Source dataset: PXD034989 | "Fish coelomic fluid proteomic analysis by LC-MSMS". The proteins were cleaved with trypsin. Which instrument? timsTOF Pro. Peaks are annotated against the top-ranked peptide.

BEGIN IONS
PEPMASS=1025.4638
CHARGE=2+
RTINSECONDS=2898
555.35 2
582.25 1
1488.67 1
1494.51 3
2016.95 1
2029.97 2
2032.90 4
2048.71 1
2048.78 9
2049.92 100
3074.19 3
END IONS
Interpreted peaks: y4 582.25, y12 1488.67, p 2049.92
Best candidate: [-17.0265]-QSISYINSQHNNVYEDR (prob. 0.60)